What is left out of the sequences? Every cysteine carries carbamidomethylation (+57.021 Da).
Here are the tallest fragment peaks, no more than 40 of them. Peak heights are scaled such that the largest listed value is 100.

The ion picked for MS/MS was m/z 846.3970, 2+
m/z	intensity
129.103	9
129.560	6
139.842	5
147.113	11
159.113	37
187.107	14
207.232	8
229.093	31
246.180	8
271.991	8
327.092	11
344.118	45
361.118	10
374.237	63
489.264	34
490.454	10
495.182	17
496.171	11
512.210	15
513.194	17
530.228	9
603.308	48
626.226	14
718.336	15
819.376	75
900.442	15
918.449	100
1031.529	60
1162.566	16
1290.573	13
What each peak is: y1 +K (147.113), y2 +V (246.180), y4 +GA (374.237), y5 +N[Deamidated] (489.264), y6 +N (603.308), y7 +D (718.336), y8 +T (819.376), y9 +V (918.449), y10 +I (1031.529), y11 +M (1162.566), b2 +SV (187.107), b5 +NND (530.228), y1-H2O (129.103), y9-H2O (900.442), b5-H2O (512.210), b5-NH3 (513.194), a2 (159.113), int. NN (229.093), int. NND (344.118), int. NDM (361.118)
First choice: SVNNDMIVTDNN[Deamidated]GAVK, very high
Mods: deamidation on N12 | Monoisotopic mass: 1690.7832 Da | Mass error: -2.2 ppm | Bond coverage: 11 of 15

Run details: The sample analysed here came from Homo sapiens. The proteins were cleaved with trypsin. Fragmentation technique: HCD.